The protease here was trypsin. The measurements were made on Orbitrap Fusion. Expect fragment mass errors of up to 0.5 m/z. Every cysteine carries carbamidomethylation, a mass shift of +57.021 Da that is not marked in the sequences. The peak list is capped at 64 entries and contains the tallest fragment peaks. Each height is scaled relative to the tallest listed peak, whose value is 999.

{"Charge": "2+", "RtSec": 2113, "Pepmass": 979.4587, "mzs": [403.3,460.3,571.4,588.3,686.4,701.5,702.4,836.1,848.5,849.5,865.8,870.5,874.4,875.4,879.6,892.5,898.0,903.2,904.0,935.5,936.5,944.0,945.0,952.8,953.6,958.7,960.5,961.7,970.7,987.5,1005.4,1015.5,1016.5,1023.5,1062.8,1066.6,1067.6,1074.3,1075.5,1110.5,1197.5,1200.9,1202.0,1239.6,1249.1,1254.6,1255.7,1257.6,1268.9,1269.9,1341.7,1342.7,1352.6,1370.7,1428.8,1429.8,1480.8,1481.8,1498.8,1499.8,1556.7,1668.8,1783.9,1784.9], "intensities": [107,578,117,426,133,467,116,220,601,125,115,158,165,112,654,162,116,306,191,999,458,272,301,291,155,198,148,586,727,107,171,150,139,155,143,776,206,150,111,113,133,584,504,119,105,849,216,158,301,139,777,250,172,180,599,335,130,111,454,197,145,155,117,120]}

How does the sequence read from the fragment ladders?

For the precursor at m/z 979.4587 in charge state 2+, the neutral mass is 1956.903 Da.

We read the y series from the C-terminus, starting from water plus a proton (19.018):
y? 403.3: +384.3 = a gap of unknown composition
y? 460.3: +57.0 = G
y? 588.3: +128.0 = K/Q
y? 701.5: +113.2 = L/I
y? 848.5: +147.0 = F
y? 935.5: +87.0 = S
y? 1066.6: +131.1 = M
y? 1197.5: +130.9 = M
y? 1254.6: +57.1 = G
y? 1341.7: +87.1 = S
y? 1428.8: +87.1 = S
y? 1556.7: +127.9 = K/Q
Difference between MH+ and the last y ion: 401.2 = a gap of unknown composition

b ladder (N-terminus first), start = proton (1.007):
b? 892.5: +891.5 = a gap of unknown composition
b? 1023.5: +131.0 = M
b? 1110.5: +87.0 = S
b? 1257.6: +147.1 = F
b? 1370.7: +113.1 = L/I
b? 1498.8: +128.1 = K/Q
b? 1668.8: +170.0 = perhaps A + V, or G + L/I (order unknown)
b? 1783.9: +115.1 = D
Subtracting water and the last b ion from MH+: 156.0 = R

Joining the ladders at b 1668.8 and y 403.3: 113.2 = L/I

So far the sequence reads [401.2](K/Q)SSGMMSFL(K/Q)GLDR, with masses in place of the unread parts. Read L as L or I.

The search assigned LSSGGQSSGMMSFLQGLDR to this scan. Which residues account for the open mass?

401.2 Da is LSSGG, whose residues add up to 401.191.
Whole peptide: calculated 1956.903 Da, measured 1956.903.

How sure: very strong
Assigned peaks: 935.5 y8, 1254.6 y11, 1341.7 y12, 1066.6 y9, 970.7 parent-H2O²⁺, 879.6 y17²⁺, 848.5 y7, 1428.8 y13, 460.3 y4, 701.5 y6, 936.5 y8 iso1, 1498.8 b15, 588.3 y5, 1429.8 y13 iso1, 1342.7 y12 iso1, 836.1 y16²⁺, 1255.7 y11 iso1, 1067.6 y9 iso1, 1499.8 b15 iso1, 1370.7 b14, 1352.6 b14-H2O, 1005.4 b11-H2O, 874.4 b10-H2O, 892.5 b10, 1257.6 b13, 870.5 y17-H2O²⁺, 1023.5 b11, 1668.8 b17, 1556.7 y14, 1197.5 y10, 686.4 b8-H2O, 1480.8 b15-H2O, 849.5 y7 iso1, 1784.9 b18 iso1, 1239.6 b13-H2O, 1783.9 b18, 702.4 y6 iso1, 1110.5 b12, 1481.8 b15-H2O iso1, 403.3 y3